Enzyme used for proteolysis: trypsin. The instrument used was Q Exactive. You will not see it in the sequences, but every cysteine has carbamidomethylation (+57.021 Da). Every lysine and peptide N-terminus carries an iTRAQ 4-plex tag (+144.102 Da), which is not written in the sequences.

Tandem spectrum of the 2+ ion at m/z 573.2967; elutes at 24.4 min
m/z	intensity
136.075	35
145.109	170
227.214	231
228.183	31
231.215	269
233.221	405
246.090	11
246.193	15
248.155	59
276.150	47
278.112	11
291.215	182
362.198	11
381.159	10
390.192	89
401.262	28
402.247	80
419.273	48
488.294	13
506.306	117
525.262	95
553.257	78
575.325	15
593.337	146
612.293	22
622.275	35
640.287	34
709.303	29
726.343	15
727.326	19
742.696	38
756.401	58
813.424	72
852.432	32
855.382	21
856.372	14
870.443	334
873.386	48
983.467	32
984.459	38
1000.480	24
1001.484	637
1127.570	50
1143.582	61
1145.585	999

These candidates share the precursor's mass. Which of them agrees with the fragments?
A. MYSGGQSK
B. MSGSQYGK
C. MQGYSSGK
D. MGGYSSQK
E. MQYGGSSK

Choose D, MGGYSSQK.

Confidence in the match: 0.99
Annotation:
immonium Y 136.075
tag ion 145.109
a1 248.155
b1 276.150
internal-GGY 278.112
y1 291.215
a3 362.198
b3 390.192
y2-H2O 401.262
y2-NH3 402.247
y2 419.273
y3-H2O 488.294
y3 506.306
a4 525.262
b4 553.257
y4-H2O 575.325
y4 593.337
a5 612.293
b5-H2O 622.275
b5 640.287
b6-H2O 709.303
b6 727.326
y5 756.401
y6 813.424
y7-H2O 852.432
b7 855.382
y7 870.443
precursor 1145.585